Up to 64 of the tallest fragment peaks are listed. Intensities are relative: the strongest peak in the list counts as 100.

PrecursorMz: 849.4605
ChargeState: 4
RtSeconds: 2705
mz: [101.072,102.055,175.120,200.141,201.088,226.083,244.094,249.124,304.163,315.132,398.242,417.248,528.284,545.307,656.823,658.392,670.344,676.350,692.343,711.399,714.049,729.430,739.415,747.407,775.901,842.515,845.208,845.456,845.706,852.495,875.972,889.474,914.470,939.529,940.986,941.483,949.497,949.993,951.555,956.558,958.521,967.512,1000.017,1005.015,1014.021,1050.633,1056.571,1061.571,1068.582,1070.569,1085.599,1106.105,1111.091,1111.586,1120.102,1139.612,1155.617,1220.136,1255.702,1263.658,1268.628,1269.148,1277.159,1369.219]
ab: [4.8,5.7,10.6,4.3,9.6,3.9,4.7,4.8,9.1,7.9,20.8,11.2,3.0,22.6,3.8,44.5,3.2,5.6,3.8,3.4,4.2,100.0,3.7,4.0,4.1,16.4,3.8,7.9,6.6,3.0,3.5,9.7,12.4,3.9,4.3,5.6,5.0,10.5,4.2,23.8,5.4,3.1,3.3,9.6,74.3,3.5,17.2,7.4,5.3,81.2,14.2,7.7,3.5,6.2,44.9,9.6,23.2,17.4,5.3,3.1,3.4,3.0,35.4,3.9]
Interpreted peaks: 101.072 imm Q, 102.055 a1, 175.120 y1, 201.088 internal AE, 226.083 internal NE-H2O, 244.094 internal NE, 249.124 a2, 304.163 y2, 315.132 internal DAQ, 417.248 y3, 528.284 y4-NH3, 545.307 y4, 658.392 y5, 676.350 b17^3, 714.049 b18^3, 729.430 y6, 842.515 y7, 845.208 precursor-NH3^4, 845.456 precursor-NH3^4 isotope, 845.706 precursor-NH3^4 2nd isotope, 889.474 b23^3, 914.470 b15^2, 939.529 y8-NH3, 940.986 b16-H2O^2, 941.483 b16-NH3^2, 949.993 b16^2, 956.558 y8, 1005.015 b17-H2O^2, 1014.021 b17^2, 1068.582 y9-NH3, 1070.569 b18^2, 1085.599 y9, 1111.091 b19-H2O^2, 1111.586 b19-NH3^2, 1120.102 b19^2, 1139.612 y10-NH3, 1155.617 b20^2, 1220.136 b21^2, 1255.702 y11, 1277.159 b22^2, 1369.219 b24^2
Possible identities:
- EFTVEVNEIRRPEIDAQLVAENIALQLER | 0.98
Modifications: none
Explained intensity: 85%
Measured neutral mass: 3393.813 Da

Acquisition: The sample: material: cells; genotype: wild type; treatment: electron donor: ethanol; dose: 20 mM; medium: sulfate basal medium with cobalt and vitamin B12; time: mid-exponential phase. Protease used: trypsin. Instrument: Orbitrap Exploris 480, HCD.